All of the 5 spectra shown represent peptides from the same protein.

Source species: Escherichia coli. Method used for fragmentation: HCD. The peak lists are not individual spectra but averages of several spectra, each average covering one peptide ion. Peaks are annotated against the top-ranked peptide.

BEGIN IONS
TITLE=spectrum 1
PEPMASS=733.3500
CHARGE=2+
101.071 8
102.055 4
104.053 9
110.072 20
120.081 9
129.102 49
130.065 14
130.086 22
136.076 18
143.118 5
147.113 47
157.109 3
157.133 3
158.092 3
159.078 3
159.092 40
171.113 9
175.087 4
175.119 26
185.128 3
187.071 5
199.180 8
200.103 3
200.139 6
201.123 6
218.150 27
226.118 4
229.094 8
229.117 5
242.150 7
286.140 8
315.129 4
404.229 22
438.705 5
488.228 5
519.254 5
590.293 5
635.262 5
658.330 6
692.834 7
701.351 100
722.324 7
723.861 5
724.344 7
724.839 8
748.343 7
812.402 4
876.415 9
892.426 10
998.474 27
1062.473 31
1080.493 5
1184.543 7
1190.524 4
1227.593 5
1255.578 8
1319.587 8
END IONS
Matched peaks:
- immonium Q, 101.07
- immonium E, 102.06
- immonium M, 104.05
- y1-18, 129.10
- y1-17, 130.09
- y1, 147.11
- AD-28 internal, 159.08
- immonium W, 159.09
- AD internal, 187.07
- QA internal, 200.10
- y2-18, 200.14
- y2-17, 201.12
- y2, 218.15
- IQ internal, 242.15
- QAD internal, 315.13
- y3, 404.23
- b7^2, 438.71
- b4, 488.23
- y4, 519.25
- y5, 590.29
- b5, 635.26
- precursor-64^2, 701.35
- precursor-18^2, 724.34
- precursor-17^2, 724.84
- b6, 748.34
- b7-64, 812.40
- b7, 876.42
- b9-64, 998.47
- b9, 1062.47
- b10-64, 1184.54
- b11-64, 1255.58
- b11, 1319.59
Rank 1: RMAEM[+15.9949]IQADWAK [very likely]

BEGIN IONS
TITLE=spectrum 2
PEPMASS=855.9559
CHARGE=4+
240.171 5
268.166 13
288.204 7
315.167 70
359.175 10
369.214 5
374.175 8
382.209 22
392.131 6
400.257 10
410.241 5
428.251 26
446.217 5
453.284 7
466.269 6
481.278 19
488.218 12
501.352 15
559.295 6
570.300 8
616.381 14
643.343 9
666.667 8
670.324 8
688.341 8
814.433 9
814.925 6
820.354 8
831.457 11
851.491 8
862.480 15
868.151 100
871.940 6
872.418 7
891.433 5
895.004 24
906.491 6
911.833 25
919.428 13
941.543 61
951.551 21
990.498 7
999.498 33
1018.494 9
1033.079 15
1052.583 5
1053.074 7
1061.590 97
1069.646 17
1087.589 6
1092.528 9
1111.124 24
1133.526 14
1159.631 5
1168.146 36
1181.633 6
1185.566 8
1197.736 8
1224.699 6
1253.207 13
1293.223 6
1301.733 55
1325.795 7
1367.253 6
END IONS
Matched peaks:
- PGL internal, 268.17
- b3, 315.17
- NLM internal, 359.18
- LME internal, 374.18
- PGLN internal, 382.21
- MEM internal, 392.13
- a4, 400.26
- b4-18, 410.24
- b4, 428.25
- PGLNV internal, 481.28
- NLME internal, 488.22
- y4, 501.35
- b5, 559.30
- y5, 616.38
- b6-18, 670.32
- b6, 688.34
- y14^2, 851.49
- y23^3, 868.15
- y15^2, 895.00
- y24^3, 911.83
- y8, 941.54
- y16^2, 951.55
- y17^2, 1033.08
- y18-17^2, 1053.07
- y18^2, 1061.59
- y9, 1069.65
- y19^2, 1111.12
- y20-17^2, 1159.63
- y20^2, 1168.15
- y10, 1197.74
- y21^2, 1224.70
- y22^2, 1253.21
- y23-17^2, 1293.22
- y23^2, 1301.73
- y11, 1325.80
- y24^2, 1367.25
Rank 1: SINLMEMPGLNVGYLSYNVQKKPLDDVKVR [near certain]

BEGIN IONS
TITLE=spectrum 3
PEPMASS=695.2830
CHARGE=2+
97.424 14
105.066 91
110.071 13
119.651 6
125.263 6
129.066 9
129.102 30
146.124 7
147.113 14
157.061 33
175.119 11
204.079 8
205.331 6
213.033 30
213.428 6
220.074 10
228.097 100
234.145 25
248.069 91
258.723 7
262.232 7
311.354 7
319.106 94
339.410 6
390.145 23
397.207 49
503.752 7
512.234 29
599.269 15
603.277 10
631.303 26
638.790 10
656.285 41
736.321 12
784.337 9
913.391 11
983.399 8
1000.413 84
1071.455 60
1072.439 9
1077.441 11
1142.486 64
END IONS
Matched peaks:
- y1-18, 129.10
- y1, 147.11
- a2, 220.07
- y2, 234.15
- b2, 248.07
- b3, 319.11
- b4, 390.15
- y3, 397.21
- y4, 512.23
- y5, 599.27
- y6, 656.29
- y7, 784.34
- y8, 913.39
- y9-17, 983.40
- y9, 1000.41
- y10, 1071.46
- y11, 1142.49
Rank 1: SC[+57.0215]AASEQGSN[+0.9840]YSK [near certain]

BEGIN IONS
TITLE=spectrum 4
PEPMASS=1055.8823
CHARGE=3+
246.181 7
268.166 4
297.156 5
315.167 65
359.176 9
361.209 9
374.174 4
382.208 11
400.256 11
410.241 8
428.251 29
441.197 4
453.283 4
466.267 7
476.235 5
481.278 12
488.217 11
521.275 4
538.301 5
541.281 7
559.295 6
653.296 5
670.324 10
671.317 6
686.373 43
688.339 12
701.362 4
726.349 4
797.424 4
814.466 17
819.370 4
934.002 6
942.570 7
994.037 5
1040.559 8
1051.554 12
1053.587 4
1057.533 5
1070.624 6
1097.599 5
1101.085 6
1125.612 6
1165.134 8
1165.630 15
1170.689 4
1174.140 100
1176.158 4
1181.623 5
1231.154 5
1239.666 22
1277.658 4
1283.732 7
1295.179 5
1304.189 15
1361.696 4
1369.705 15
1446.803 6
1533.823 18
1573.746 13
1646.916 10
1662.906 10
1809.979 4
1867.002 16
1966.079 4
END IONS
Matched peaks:
- y2, 246.18
- PGL internal, 268.17
- b3-18, 297.16
- b3, 315.17
- NLM internal, 359.18
- y3, 361.21
- LME internal, 374.17
- PGLN internal, 382.21
- a4, 400.26
- b4-18, 410.24
- b4, 428.25
- PLDD internal, 441.20
- y4, 476.24
- PGLNV internal, 481.28
- NLME internal, 488.22
- PGLNVG internal, 538.30
- b5-18, 541.28
- b5, 559.30
- b6-18, 670.32
- b6-17, 671.32
- y6, 686.37
- b6, 688.34
- y7, 814.47
- b7, 819.37
- y16^2, 934.00
- y8, 942.57
- y18^2, 1040.56
- y9-17, 1053.59
- y9, 1070.62
- y20^2, 1125.61
- y21-18^2, 1165.13
- y21-17^2, 1165.63
- y21^2, 1174.14
- y22-17^2, 1231.15
- y22^2, 1239.67
- y11, 1283.73
- y23-18^2, 1295.18
- y23^2, 1304.19
- y24^2, 1369.71
- y12, 1446.80
- y13, 1533.82
- y14, 1646.92
- y15, 1809.98
- y16, 1867.00
- y17, 1966.08
Rank 1: SINLMEMPGLNVGYLSYNVQKKPLDDVK [near certain]

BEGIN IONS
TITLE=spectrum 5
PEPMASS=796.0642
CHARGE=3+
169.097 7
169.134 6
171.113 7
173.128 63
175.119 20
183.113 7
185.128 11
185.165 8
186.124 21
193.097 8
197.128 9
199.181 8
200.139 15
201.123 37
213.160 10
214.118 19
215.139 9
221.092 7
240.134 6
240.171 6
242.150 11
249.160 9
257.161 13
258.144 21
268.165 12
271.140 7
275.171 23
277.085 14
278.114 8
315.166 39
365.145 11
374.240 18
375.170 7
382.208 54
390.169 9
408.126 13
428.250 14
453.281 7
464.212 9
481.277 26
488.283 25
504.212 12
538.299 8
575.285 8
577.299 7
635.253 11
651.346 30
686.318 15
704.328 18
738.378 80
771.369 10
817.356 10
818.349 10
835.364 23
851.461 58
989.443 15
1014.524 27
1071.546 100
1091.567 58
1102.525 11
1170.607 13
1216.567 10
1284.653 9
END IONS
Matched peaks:
- GL internal, 171.11
- a2, 173.13
- b2-18, 183.11
- NV-28 internal, 186.12
- GY-28 internal, 193.10
- b2, 201.12
- NV internal, 214.12
- GY internal, 221.09
- y2-18, 257.16
- y2-17, 258.14
- PGL internal, 268.17
- NVG internal, 271.14
- y2, 275.17
- M[+15.9949]E internal, 277.09
- YN internal, 278.11
- b3, 315.17
- SYN internal, 365.15
- y3, 374.24
- NLM[+15.9949] internal, 375.17
- PGLN internal, 382.21
- LM[+15.9949]E internal, 390.17
- M[+15.9949]EM internal, 408.13
- b4, 428.25
- SYNV internal, 464.21
- PGLNV internal, 481.28
- y4, 488.28
- NLM[+15.9949]E internal, 504.21
- PGLNVG internal, 538.30
- b5, 575.29
- y10-17^2, 577.30
- y5, 651.35
- b6-18, 686.32
- b6, 704.33
- y6, 738.38
- b7-64, 771.37
- b7-18, 817.36
- b7-17, 818.35
- b7, 835.36
- y7, 851.46
- b9, 989.44
- y8, 1014.52
- y9, 1071.55
- b10, 1102.53
- y10, 1170.61
- b11, 1216.57
- y11, 1284.65
Rank 1: SINLM[+15.9949]EMPGLNVGYLSYNVQK [near certain]

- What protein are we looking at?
  Dipeptide-binding protein (dppA, P23847).

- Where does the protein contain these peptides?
  SINLMEMPGLNVGYLSYNVQK (281-301), SINLMEMPGLNVGYLSYNVQKKPLDDVK (281-308), SINLMEMPGLNVGYLSYNVQKKPLDDVKVR (281-310), RMAEMIQADWAK (391-402), SCAASEQGSNYSK (449-461).

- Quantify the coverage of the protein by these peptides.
  The sequence coverage is 55 of 535 residues, equal to 10%.